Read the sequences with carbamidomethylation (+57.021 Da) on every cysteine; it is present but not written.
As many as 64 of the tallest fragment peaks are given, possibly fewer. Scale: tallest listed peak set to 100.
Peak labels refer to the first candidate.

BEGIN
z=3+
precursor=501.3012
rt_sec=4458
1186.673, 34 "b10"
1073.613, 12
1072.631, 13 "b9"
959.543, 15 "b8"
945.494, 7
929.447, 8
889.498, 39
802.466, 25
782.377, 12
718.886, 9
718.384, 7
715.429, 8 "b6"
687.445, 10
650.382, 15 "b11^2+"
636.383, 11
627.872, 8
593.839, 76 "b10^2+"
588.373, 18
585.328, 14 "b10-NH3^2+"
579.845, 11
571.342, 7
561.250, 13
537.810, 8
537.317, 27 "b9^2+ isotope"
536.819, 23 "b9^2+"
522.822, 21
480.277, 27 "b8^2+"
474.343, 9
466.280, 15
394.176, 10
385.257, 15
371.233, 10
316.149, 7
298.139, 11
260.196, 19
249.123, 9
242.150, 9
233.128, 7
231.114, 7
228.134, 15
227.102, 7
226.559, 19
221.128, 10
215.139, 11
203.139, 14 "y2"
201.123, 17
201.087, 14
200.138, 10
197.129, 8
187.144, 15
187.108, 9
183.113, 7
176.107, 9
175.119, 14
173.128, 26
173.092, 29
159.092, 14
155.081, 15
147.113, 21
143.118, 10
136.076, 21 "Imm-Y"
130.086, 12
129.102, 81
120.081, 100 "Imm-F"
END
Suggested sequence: LKRPYGPFLNIIA (75%); else something else (25%)
Measured neutral mass: 1500.882 Da

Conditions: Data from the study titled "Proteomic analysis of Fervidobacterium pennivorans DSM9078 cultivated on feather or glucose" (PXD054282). Organism: Fervidobacterium pennivorans DSM 9078. Recorded for this sample: strain: DSM 9078; genome: CP003260. Proteins were digested with trypsin. Note that the instrument was Orbitrap Exploris 480.